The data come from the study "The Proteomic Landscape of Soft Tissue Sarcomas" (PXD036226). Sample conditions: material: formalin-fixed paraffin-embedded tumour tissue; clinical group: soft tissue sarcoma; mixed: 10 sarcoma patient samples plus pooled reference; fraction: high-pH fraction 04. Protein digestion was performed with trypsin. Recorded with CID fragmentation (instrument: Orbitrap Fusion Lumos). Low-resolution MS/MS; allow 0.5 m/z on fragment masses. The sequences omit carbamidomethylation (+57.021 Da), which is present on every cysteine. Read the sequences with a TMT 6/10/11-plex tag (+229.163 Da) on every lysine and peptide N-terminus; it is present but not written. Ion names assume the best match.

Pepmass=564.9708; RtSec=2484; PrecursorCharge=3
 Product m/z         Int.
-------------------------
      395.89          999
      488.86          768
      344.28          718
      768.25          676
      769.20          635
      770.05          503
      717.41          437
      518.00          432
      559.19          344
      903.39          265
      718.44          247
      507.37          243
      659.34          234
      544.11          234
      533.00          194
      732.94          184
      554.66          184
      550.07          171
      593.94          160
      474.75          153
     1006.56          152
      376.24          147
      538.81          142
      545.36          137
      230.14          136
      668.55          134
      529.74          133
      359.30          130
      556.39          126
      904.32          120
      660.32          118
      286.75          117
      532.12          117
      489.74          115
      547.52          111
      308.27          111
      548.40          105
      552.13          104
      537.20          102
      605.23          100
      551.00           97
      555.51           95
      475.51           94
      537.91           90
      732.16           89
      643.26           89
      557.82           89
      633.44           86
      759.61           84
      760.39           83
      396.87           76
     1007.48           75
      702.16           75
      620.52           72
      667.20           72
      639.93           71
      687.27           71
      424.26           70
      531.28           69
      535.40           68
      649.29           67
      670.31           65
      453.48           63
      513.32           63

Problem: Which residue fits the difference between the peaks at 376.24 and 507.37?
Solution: The difference is 131.13, which corresponds to methionine (M), residue mass 131.04.

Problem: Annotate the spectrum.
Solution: 286.75 -> b3++ | 344.28 -> b4++ | 359.30 -> y1-NH3 or y4++ | 376.24 -> y1 | 488.86 -> b6++ | 507.37 -> y2 | 537.20 -> b7++ | 559.19 -> precursor-H2O+++ | 593.94 -> b8++ | 620.52 -> y3 | 659.34 -> b9++ or a4 | 670.31 -> b4-NH3 | 687.27 -> b4 | 717.41 -> y4 | 718.44 -> y4 isotope | 1006.56 -> y6 | 1007.48 -> y6 isotope

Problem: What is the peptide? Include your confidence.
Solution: ARDDCEPLMK, firm

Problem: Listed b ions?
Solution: b3, b4, b6, b7 and b8.